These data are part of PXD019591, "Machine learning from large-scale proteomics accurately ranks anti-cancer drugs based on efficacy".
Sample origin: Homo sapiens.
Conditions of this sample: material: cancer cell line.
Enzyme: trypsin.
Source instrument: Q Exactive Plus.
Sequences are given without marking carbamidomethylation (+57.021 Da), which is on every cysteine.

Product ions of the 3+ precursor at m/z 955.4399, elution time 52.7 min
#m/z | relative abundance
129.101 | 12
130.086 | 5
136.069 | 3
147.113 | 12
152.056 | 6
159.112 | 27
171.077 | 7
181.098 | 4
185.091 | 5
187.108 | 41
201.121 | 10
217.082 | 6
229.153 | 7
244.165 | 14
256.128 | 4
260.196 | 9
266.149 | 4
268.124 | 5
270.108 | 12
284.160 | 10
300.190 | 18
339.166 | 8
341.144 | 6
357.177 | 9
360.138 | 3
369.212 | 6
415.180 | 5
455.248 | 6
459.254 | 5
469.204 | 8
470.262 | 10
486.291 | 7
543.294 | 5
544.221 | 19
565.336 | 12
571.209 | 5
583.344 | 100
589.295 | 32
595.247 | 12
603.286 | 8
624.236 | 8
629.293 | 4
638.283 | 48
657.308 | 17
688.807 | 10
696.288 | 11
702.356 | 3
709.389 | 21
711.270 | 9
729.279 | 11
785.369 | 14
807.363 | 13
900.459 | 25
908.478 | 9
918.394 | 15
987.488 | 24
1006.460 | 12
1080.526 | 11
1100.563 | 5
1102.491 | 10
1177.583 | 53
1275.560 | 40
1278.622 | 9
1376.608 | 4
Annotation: 147.113 = y(1) +K; 260.196 = y(2) +L; 486.291 = y(4) +PE; 583.344 = y(5) +P; 807.363 = y(7) +GS(+79.97); 1006.460 = y(9) +AQ; 1275.560 = y(12) +PGD; 638.283 = y(12)^2+; 1376.608 = y(13) +T; 688.807 = y(13)^2+; 187.108 = b(2) +SV; 300.190 = b(3) +I; 129.101 = y(1)-H2O; 130.086 = y(1)-NH3; 565.336 = y(5)-H2O; 709.389 = y(7)-H3PO4; 918.394 = y(8)-NH3; 908.478 = y(9)-H3PO4; 1080.526 = y(11)-H3PO4; 1177.583 = y(12)-H3PO4; 589.295 = y(12)-H3PO4^2+; 1278.622 = y(13)-H3PO4; 369.212 = b(4)-H2O; 470.262 = b(5)-H2O; 159.112 = a(2); 185.091 = PS internal; 201.121 = IS internal; 217.082 = SE internal; 256.128 = TPG internal; 270.108 = PGD internal; 341.144 = PGDA internal; 360.138 = TEE internal; 415.180 = PSTE internal; 469.204 = PGDAQ internal; 544.221 = PSTEE internal; 657.308 = PSTEEI internal
Possible peptides:
- SVISTPSTEEIQSETPGDAQGS(+79.97)PPELK (prob. 0.90)
PTMs: phosphorylation on S22
Elemental formula: C117H191N30O51P
Monoisotopic mass: 2863.3012 Da
Share of listed intensity explained: 72%
Bonds covered: 10 of 26
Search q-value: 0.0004
Taxon: Homo sapiens